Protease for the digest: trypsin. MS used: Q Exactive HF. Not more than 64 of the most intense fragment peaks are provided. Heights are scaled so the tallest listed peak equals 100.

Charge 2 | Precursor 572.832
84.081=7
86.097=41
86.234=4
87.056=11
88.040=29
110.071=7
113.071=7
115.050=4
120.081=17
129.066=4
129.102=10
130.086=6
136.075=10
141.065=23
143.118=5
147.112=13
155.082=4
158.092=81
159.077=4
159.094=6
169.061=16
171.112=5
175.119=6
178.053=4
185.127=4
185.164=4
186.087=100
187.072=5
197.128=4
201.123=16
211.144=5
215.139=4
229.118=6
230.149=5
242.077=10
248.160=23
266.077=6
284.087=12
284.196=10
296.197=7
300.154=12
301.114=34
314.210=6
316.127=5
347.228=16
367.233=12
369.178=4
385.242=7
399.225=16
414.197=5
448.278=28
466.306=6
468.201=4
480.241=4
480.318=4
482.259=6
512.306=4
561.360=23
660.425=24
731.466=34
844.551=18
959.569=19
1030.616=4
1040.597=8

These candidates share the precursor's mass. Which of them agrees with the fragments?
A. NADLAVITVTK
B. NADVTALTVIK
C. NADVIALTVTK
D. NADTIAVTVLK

The answer is A, NADLAVITVTK. Totals of matched b and y ions: 13 for A, 6 for B, 10 for C and 6 for D.

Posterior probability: 99%
What each peak is: 84.081 -> Imm-K-17, 86.097 -> Imm-L/I, 87.056 -> a_1, 88.040 -> Imm-D, 129.102 -> y_1-18, 130.086 -> y_1-17, 143.118 -> int. AV-28, 147.112 -> y_1, 158.092 -> a_2, 159.077 -> int. AD-28, 159.094 -> a_2 M+1, 169.061 -> b_2-17, 171.112 -> int. AV, 185.127 -> int. LA, 186.087 -> b_2, 187.072 -> int. AD, 197.128 -> int. IT-18, 201.123 -> int. TV, 215.139 -> int. IT, 229.118 -> int. DL, 230.149 -> y_2-18, 248.160 -> y_2, 284.087 -> b_3-17, 284.196 -> int. LAV, 296.197 -> int. VIT-18, 300.154 -> int. ADL, 301.114 -> b_3, 314.210 -> int. VIT, 347.228 -> y_3, 385.242 -> int. AVIT, 399.225 -> int. DLAV, 414.197 -> b_4, 448.278 -> y_4, 561.360 -> y_5, 660.425 -> y_6, 731.466 -> y_7, 844.551 -> y_8, 959.569 -> y_9, 1030.616 -> y_10